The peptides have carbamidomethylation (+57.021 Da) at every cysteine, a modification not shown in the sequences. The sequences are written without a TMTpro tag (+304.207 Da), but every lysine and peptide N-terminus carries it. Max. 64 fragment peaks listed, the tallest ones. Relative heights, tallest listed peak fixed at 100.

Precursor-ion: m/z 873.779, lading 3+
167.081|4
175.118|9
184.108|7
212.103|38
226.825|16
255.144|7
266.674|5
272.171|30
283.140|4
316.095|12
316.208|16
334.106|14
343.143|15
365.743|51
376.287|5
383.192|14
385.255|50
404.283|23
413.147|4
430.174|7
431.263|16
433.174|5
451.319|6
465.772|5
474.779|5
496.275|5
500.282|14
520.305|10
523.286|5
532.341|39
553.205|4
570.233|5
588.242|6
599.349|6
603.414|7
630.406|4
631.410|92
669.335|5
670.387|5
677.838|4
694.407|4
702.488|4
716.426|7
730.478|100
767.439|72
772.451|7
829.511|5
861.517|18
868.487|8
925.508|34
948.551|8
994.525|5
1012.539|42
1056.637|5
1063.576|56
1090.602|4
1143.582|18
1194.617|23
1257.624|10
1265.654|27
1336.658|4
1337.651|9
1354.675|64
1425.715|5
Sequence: VQVVMSDMAPNMSGTPAVDIPR
Assignment confidence: 99%
Molecular formula: C105[13C]7H188N28[15N]2O35S3 | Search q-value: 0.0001 | Measured neutral mass: 2618.315 Da | Order not fixed by the main ion series: none
Assigned peaks: y(1) +R (175.118), y(2) +P (272.171), y(3) +I (385.255), y(4) +D (500.282), y(5) +V (599.349), y(6) +A (670.387), y(7) +P (767.439), y(8) +T (868.487), y(9) +G (925.508), y(10) +S (1012.539), y(11) +M (1143.582), y(12) +N (1257.624), y(13) +P (1354.675), y(13)²⁺ (677.838), y(14) +A (1425.715), b(1) +V (404.283), b(2) +Q (532.341), b(3) +V (631.410), b(4) +V (730.478), b(5) +M (861.517), b(6) +S (948.551), b(7) +D (1063.576), b(8) +M (1194.617), b(9) +A (1265.654), y(2)-NH3 (255.144), y(10)-H2O (994.525), y(13)-H2O (1336.658), y(13)-NH3 (1337.651), y(13)-NH3²⁺ (669.335), a(1) (376.287), a(3) (603.414), internal PN-CO (184.108), internal PN (212.103), internal APN (283.140), internal MSD-H2O (316.095), internal MSD (334.106), internal PNM (343.143), internal PAVD (383.192), internal PNMS (430.174), internal VMSD (433.174), internal PAVDI (496.275), internal PNMSGT (588.242)
Likely co-fragmented peptide: SQPVLVQPGQTGAMNSTLWVGPEIQDK, charge 4, m/z 872.97; its peaks: y(1) (451.319), b(2) (520.305), y(3) (694.407), b(4) (716.426), b(5) (829.511), b(7) (1056.637), y(7) (1090.602)

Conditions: Digestion: trypsin. Spectrometer: Orbitrap Fusion Lumos.